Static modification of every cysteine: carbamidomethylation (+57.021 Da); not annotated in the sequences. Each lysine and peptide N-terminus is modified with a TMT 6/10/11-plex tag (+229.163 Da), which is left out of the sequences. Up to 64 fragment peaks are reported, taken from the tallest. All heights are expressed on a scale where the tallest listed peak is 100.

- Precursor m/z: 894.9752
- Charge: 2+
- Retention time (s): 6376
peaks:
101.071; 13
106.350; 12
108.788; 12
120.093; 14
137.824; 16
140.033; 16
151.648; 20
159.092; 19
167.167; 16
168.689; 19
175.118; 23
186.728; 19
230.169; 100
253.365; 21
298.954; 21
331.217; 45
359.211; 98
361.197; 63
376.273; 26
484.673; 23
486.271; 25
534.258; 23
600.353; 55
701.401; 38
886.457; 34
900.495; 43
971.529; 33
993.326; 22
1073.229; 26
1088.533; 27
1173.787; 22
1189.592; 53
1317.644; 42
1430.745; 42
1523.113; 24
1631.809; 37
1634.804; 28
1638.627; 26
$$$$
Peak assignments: 175.118 is y1 +R | 361.197 is y2 +W | 1088.533 is y9 | 1189.592 is y10 +T | 1317.644 is y11 +Q | 1430.745 is y12 +L | 359.211 is b1 +E | 600.353 is b3 +LQ | 701.401 is b4 +T | 900.495 is b6 +AQ | 971.529 is b7 +A | 331.217 is a1 | 886.457 is p-NH3++ | 101.071 is Imm-Q | 159.092 is Imm-W | 230.169 is tag ion
Candidate: ELQTAQAQLSEWR (99%)
PTMs: only the fixed ones; Elemental formula: C75[13C]4H126N21[15N]O25; Calculated monoisotopic mass: 1787.9369 Da; Intensity explained: 61%; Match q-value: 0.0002; Source protein: Myosin heavy chain 14 (MYH14, A0ABI8A7B1); Taxon: Felis catus; Neutral mass: 1787.936 Da

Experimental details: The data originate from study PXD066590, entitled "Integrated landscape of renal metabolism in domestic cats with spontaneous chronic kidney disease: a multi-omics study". The sample under study is from Felis catus. Recorded for this sample: material: kidney cortex. Proteins were cut into peptides with trypsin. The mass spectrometer was Orbitrap Fusion Lumos.